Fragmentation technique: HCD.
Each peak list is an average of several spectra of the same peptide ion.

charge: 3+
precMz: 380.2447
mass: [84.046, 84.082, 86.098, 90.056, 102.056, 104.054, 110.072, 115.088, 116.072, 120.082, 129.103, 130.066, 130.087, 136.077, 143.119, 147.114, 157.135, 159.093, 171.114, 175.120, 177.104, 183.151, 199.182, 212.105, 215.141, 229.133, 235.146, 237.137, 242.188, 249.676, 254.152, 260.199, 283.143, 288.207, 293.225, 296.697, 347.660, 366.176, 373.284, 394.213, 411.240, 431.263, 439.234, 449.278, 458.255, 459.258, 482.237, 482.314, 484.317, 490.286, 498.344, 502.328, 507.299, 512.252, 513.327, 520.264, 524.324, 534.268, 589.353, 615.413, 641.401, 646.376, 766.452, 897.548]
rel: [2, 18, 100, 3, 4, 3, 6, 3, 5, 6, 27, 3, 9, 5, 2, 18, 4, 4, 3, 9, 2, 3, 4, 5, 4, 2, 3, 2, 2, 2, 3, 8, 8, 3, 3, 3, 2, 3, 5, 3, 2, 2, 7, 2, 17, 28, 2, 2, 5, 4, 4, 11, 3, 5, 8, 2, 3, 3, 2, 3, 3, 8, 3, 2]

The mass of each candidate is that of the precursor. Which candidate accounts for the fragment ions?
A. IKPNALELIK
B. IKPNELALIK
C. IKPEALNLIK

A, namely IKPNALELIK. Matched fragment ions of the b and y series: 11 for A, 8 for B and 8 for C.

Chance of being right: 99%
Explained peaks: 86.10 Imm-L/I | 129.10 y(1)-H2O | 147.11 y(1) | 84.08 Imm-K-NH3 | 502.33 y(4) | 130.09 y(1)-NH3 | 283.14 int PNA | 260.20 y(2) | 513.33 y(9)^2+ | 484.32 y(4)-H2O | 212.11 int PN | 373.28 y(3) | 102.06 Imm-E | 524.32 b(5) | 615.41 y(5) | 254.15 b(5)-NH3^2+ | 507.30 b(5)-NH3 | 766.45 b(7) | 84.05 Imm-E-H2O | 449.28 y(8)^2+ | 897.55 y(8) | 242.19 b(2) | 431.26 b(8)-H2O^2+ | 411.24 int KPNA